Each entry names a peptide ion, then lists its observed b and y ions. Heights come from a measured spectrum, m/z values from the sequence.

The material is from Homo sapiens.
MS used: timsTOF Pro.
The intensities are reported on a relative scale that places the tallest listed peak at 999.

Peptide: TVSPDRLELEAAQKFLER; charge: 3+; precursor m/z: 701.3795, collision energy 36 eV
288.155	999	b(3)
304.162	657	y(2)
481.775	531	y(8)++
500.235	314	b(5)
564.314	566	y(4)
692.409	726	y(5)
820.468	224	y(6)
891.505	622	y(7)
898.463	168	b(8)
907.992	755	y(15)++
951.508	349	y(16)++
1011.547	797	b(9)
1282.664	705	b(12)

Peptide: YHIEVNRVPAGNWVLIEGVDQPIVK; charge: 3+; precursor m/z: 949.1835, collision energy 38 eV
301.130	941	b(2)
414.214	446	b(3)
549.314	776	y(10)++
584.377	842	y(5)
590.317	652	b(10)++
642.325	405	b(5)
768.889	545	b(13)++
798.472	528	y(7)
818.423	322	b(14)++
855.493	759	y(8)
874.965	627	b(15)++
931.507	570	b(16)++
984.536	570	y(9)
996.029	999	b(17)++
1011.537	619	b(8)
1024.539	627	b(18)++
1102.613	537	y(20)++
1195.616	487	b(21)++
1210.704	413	y(11)
1350.219	479	b(24)++

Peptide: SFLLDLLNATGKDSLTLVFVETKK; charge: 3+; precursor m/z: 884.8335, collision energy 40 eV
235.108	785	b(2)
275.208	78	y(2)
348.192	557	b(3)
461.276	464	b(4)
505.298	464	y(4)
532.821	999	y(9)++
576.303	392	b(5)
589.363	542	y(10)++
604.366	471	y(5)
632.879	528	y(11)++
689.387	507	b(6)
690.393	264	y(12)++
694.875	542	b(13)++
751.435	471	y(6)
782.951	835	y(14)++
802.471	300	b(7)
845.457	557	b(16)++
850.503	328	y(7)
926.015	507	y(17)++
963.587	293	y(8)
982.557	335	y(18)++
987.551	257	b(9)
1025.067	692	b(19)++
1064.635	450	y(9)
1088.599	500	b(10)
1096.612	71	y(20)++
1145.620	300	b(11)
1153.154	614	y(21)++
1177.719	293	y(10)
1189.646	300	b(22)++
1209.696	949	y(22)++

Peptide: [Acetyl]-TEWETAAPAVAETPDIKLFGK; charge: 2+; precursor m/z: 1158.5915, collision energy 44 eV
273.108	404	b(2)
351.203	367	y(3)
459.187	367	b(3)
464.287	292	y(4)
588.230	999	b(4)
592.382	356	y(5)
689.278	839	b(5)
705.466	707	y(6)
760.315	808	b(6)
820.493	372	y(7)
831.352	808	b(7)
917.545	399	y(8)
999.442	260	b(9)
1018.593	223	y(9)
1098.510	170	b(10)
1147.636	292	y(10)
1218.673	414	y(11)
1317.741	175	y(12)
1388.778	298	y(13)
1485.831	526	y(14)
1556.868	117	y(15)

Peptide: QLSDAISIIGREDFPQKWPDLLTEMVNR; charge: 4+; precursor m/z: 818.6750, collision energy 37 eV
375.184	610	y(6)++
388.230	558	y(3)
519.271	442	y(4)
594.308	999	y(10)++
648.313	500	y(5)
687.348	331	y(11)++
749.361	468	y(6)
751.395	484	y(12)++
815.424	694	y(13)++
862.445	252	y(7)
937.485	505	y(15)++
941.530	131	b(9)
975.529	342	y(8)
994.999	442	y(16)++
998.552	263	b(10)
1059.520	273	y(17)++
1090.556	347	y(9)
1091.568	116	b(19)++
1154.653	368	b(11)
1187.609	321	y(10)
1398.722	310	b(13)

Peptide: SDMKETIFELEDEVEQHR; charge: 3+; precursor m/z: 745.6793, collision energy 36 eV
312.178	414	y(2)
399.199	342	y(6)++
440.236	342	y(3)
456.712	579	y(7)++
521.233	524	y(8)++
541.247	613	b(9)++
569.279	497	y(4)
577.775	558	y(9)++
591.244	348	b(5)
597.789	199	b(10)++
642.297	690	y(10)++
662.310	668	b(11)++
668.347	298	y(5)
692.292	519	b(6)
715.831	563	y(11)++
719.824	591	b(12)++
772.373	629	y(12)++
784.345	607	b(13)++
797.390	536	y(6)
805.376	155	b(7)
887.418	497	y(14)++
912.417	999	y(7)
951.466	585	y(15)++
952.444	392	b(8)
1041.460	281	y(8)
1081.487	248	b(9)
1154.544	386	y(9)
1194.571	265	b(10)
1283.586	121	y(10)
1323.614	254	b(11)

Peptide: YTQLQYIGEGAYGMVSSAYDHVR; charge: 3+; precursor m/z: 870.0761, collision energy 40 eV
265.118	77	b(2)
393.177	743	b(3)
411.246	538	y(3)
506.261	504	b(4)
517.257	658	y(9)++
634.320	828	b(5)
689.337	196	y(5)
692.819	905	y(12)++
760.374	239	y(6)
797.383	683	b(6)
847.406	632	y(7)
849.881	999	y(16)++
906.423	802	y(17)++
910.467	546	b(7)
934.438	632	y(8)
987.954	965	y(18)++
1051.984	734	y(19)++
1096.531	470	b(9)
1108.526	188	y(20)++
1164.547	546	y(10)
1217.555	649	b(22)++
1384.631	478	y(12)
1575.715	538	b(14)

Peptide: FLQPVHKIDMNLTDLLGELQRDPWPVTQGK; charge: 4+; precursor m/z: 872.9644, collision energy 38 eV
332.193	535	y(3)
389.218	70	b(3)
433.241	464	y(4)
486.271	640	b(4)
585.340	162	b(5)
605.326	619	b(10)++
629.362	401	y(6)
662.348	718	b(11)++
712.886	774	y(12)++
718.890	605	b(12)++
777.407	661	y(13)++
805.918	535	y(14)++
826.927	415	b(14)++
862.460	169	y(15)++
883.469	478	b(15)++
912.494	225	y(8)
919.002	295	y(16)++
940.011	549	b(16)++
968.522	563	b(17)++
976.515	415	y(17)++
1027.039	767	y(18)++
1027.521	633	y(9)
1033.043	63	b(18)++
1206.123	999	y(21)++
1263.636	436	y(22)++
1553.807	63	y(13)